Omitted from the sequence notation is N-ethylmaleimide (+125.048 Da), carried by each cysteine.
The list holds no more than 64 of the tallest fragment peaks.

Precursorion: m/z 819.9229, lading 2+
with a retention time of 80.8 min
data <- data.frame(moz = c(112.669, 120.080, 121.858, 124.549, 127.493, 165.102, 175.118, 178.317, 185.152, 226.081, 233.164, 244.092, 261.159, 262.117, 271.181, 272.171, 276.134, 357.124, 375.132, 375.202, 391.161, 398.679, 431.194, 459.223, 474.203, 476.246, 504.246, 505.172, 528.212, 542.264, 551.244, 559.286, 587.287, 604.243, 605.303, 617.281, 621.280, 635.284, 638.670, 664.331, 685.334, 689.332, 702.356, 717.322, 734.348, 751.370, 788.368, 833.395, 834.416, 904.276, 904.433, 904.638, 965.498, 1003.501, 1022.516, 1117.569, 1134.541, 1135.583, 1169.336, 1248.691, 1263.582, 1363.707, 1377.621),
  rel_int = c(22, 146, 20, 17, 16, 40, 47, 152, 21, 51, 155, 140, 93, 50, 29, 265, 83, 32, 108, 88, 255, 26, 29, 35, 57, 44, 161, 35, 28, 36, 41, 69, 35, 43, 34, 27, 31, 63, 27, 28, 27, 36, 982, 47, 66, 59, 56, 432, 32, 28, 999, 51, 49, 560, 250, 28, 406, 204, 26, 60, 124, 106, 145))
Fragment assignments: y(5) (551.244), y(6) +L (664.331), y(7) +S (751.370), y(9) +TI (965.498), y(10) +G (1022.516), y(11) +I (1135.583), y(12) +I (1248.691), y(13) +D (1363.707), b(2) +FQ (276.134), b(3) +D (391.161), b(4) +I (504.246), y(7)-NH3 (734.348), immonium F (120.080)
Candidates, best first:
1) FQDIIGTISLGSEMK - 99%
Modifications: none | Formula: C72H119N17O24S | Neutral mass: 1637.831 Da | Order taken from the database: F1-Q2, T7-I8, G11-K15

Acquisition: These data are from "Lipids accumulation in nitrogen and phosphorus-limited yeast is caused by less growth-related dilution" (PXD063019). Organisms in this study: Yarrowia lipolytica and Rhodotorula toruloides. Sample conditions: strain: IFO0880; material: cells; method: label-free data-dependent acquisition, Orbitrap Fusion Lumos. Digestion enzyme: trypsin. The experiment used HCD for fragmentation.